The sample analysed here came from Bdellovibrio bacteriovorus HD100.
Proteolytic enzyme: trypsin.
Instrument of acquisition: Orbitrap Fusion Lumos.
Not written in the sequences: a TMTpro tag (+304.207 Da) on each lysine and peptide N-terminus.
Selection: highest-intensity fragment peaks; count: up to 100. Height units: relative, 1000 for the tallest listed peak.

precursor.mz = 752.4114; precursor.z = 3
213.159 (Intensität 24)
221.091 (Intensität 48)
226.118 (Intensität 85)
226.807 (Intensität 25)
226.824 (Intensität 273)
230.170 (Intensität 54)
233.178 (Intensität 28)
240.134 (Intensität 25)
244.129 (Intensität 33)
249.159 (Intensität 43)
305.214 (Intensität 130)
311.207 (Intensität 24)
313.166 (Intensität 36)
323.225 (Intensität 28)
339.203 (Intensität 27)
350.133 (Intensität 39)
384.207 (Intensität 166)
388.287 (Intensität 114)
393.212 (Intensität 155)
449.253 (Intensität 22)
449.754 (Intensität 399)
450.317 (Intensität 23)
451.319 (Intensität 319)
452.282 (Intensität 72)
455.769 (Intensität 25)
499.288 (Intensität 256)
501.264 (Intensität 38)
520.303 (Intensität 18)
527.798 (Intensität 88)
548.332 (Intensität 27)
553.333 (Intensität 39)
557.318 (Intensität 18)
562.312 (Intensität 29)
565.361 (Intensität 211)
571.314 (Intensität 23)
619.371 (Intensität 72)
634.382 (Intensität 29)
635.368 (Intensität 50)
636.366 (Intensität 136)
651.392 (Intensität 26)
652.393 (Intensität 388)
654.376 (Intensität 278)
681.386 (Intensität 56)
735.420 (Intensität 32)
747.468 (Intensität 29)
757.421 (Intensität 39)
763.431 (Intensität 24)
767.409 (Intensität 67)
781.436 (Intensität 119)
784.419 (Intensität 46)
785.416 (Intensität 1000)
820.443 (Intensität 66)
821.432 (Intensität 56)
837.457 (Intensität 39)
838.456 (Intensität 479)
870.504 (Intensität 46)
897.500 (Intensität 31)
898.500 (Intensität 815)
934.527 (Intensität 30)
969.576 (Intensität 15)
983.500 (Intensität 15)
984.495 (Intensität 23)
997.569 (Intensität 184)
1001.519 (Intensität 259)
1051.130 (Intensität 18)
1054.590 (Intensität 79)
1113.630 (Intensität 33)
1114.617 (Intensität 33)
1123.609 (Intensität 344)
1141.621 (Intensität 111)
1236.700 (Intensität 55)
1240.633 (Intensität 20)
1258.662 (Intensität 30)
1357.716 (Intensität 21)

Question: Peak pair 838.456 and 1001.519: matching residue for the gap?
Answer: The step is 163.063; tyrosine (Y) has residue mass 163.063 and matches it.

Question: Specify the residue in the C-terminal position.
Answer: K = lysine.

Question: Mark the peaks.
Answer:
451.319,y1+ +K
565.361,y2+ +N
652.393,y3+ +S
781.436,y4+ +E
838.456,y5+ +G
1001.519,y6+ +Y
501.264,y6++
1258.662,y9+ +GSL
1357.716,y10+ +V
452.282,b1+ +F
553.333,b2+ +T
654.376,b3+ +T
785.416,b4+ +M
898.500,b5+ +I
997.569,b6+ +V
1054.590,b7+ +G
1141.621,b8+ +S
548.332,y2-NH3+
634.382,y3-H2O+
635.368,y3-NH3+
763.431,y4-H2O+
820.443,y5-H2O+
821.432,y5-NH3+
983.500,y6-H2O+
984.495,y6-NH3+
636.366,b3-H2O+
767.409,b4-H2O+
1123.609,b8-H2O+
1236.700,b9-H2O+
757.421,a4+
870.504,a5+
969.576,a6+
1113.630,a8+
213.159,int(IV)
221.091,int(YG)
226.118,int(VGS-H2O)
244.129,int(VGS)
350.133,int(YGE)
305.214,whole tag

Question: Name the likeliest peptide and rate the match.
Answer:
- FTTMIVGSLYGESNK | 99%